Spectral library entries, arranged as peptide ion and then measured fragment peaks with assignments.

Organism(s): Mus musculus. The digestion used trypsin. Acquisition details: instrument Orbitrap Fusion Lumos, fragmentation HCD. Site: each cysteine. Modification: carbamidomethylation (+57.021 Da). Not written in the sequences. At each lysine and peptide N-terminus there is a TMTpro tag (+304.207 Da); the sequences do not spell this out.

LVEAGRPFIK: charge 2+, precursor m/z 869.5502
110.071 55
136.076 61
138.055 96
168.066 40
175.119 80
178.263 347
204.087 49
210.025 54
228.134 44
230.171 258
232.177 58
253.094 243
305.215 205 tag ion
323.225 171
366.178 59
388.288 76
390.304 91 a1
418.299 236 b1
451.321 268 y1
480.220 59
517.367 127 b2
522.307 55
546.847 55 y7²⁺
580.364 133
630.390 54
639.318 59
646.411 109 b3
653.394 89
673.832 62
674.332 102
679.430 72
705.335 103
717.448 51 b4
719.335 118
719.834 164
754.872 41
769.366 61
808.526 238 y4
842.494 55
851.502 46
852.498 77
861.034 238 precursor-NH3²⁺
875.491 49
882.936 59
888.548 76
913.542 72 b6-NH3
930.567 98 b6
1092.685 123 y7
1145.551 263
1221.728 112 y8
1259.775 55 a9
1287.767 66 b9
1305.800 46
1320.798 158 y9
1372.674 79
1433.882 52
1508.926 165
1560.929 54
1563.935 82
1565.942 173
1577.956 501
1580.966 609
1582.973 999
1610.966 45
Match probability: 99%

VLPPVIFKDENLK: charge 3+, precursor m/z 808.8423
110.071 133
120.081 174 imm(F)
136.076 107
173.149 52
175.119 62
175.156 37
178.259 347
183.149 49 int. LP-CO
211.144 48 int. LP
230.170 451
232.177 68
248.194 44
294.182 64 int. PPV
304.231 39
305.214 339 tag ion
318.172 40
323.225 331
364.180 79
376.288 321 a1
388.288 111
404.283 999 b1
407.266 87 int. LPPV
418.299 54
451.320 380 y1
489.373 74 a2
516.366 44
517.368 845 b2
546.357 51
548.375 91
554.335 45 int. PPVIF
564.404 123 y2
678.449 75 y3
706.445 48
790.483 35
803.493 42
810.547 62 b5
877.012 48
877.525 40
887.482 37
906.051 49 y10²⁺
922.516 144 y5
923.628 61 b6
931.558 42
954.578 263 y11²⁺
955.080 532 y11²⁺+i
1011.625 97
1029.595 44
1101.664 72
1133.193 83
1134.700 108
1230.711 41
1344.753 58
1345.766 84
1354.820 48 y6
1456.821 50
1457.837 58
1458.837 74
1460.831 40
1461.858 40
1501.900 47 y7
1749.017 50
1751.029 60
1752.022 82
1909.147 56
Match probability: 99%

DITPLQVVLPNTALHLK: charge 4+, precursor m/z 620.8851
101.071 70 imm(Q)
110.071 87 imm(H)
120.081 107
158.964 47
178.260 367
183.149 160 int. PL-CO
199.144 83 int. VV
200.140 59 int. QV-CO
211.144 141 int. PL
212.103 56 int. PN
228.135 42 int. QV
228.171 74
230.171 118
291.196 47
295.141 48 int. PNT-H2O
305.215 122 tag ion
308.685 75
313.152 54 int. PNT
323.226 126
327.204 58 int. QVV
339.203 361 int. PLQ
348.258 43
351.236 82 y3²⁺
357.212 197
366.179 58
366.218 65
384.188 99 int. PNTA
388.289 71
399.915 48 y8³⁺
418.300 97
420.241 167 b1
422.761 63
451.320 490 y1
484.990 55
486.789 57
493.822 51 y6²⁺
497.273 99 int. PNTAL
531.384 40
533.326 241 b2
536.325 55
548.375 72
550.345 149
564.405 311 y2
590.346 115
590.860 54 y8-NH3²⁺
593.387 40
599.368 704 y8²⁺
616.363 389 b3-H2O
634.375 999 b3
655.911 216 y9²⁺
701.464 322 y3
705.445 153 y10²⁺
726.980 58
747.422 68
754.982 83 y11²⁺
755.480 96 y11²⁺+i
811.001 43
814.549 125 y4
844.511 251 b5
885.589 54 y5
972.566 162 b6
973.582 59
1041.611 64
1197.728 178 y8
Match probability: 99%

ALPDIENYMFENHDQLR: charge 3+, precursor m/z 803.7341
102.055 82 imm(E)
104.053 39 imm(M)
110.071 51 imm(H)
120.081 57 imm(F)
136.070 23
136.076 297 imm(Y)
175.119 117 y1
178.259 295
213.087 149 int. PD
226.082 52 int. EN-H2O
230.170 36
243.133 36 int. IE
244.093 58 int. EN
250.119 61
277.118 30 int. FE
288.203 33 y2
298.176 27
305.215 43 tag ion
326.172 74 int. LPD
334.678 40 y5²⁺
344.125 40
348.258 42 a1
357.177 26 int. IEN
376.252 276 b1
391.698 31 y6²⁺
393.756 42
398.252 29 y3-H2O
399.234 27 y3-NH3
407.754 85
416.261 281 y3
451.320 59
455.214 54 int. PDIE
461.341 47 a2
472.276 50
488.334 32
489.296 32
489.336 713 b2
496.252 23
514.260 24 y4-NH3
529.753 52 y8²⁺
531.290 129 y4
569.258 34 int. PDIEN
610.829 66
643.250 24
668.347 117 y5
700.409 41
701.416 999 b4
765.363 55 y6-NH3
782.391 198 y6
786.504 46 a5
814.500 260 b5
893.420 29 y7-H2O
894.413 40 y7-NH3
911.434 179 y7
943.544 160 b6
1041.474 48 y8-NH3
1057.583 155 b7
1058.497 372 y8
1172.503 29
1189.543 239 y9
1200.522 25
1352.604 86 y10
1466.645 73 y11
1596.693 33
Match probability: 99%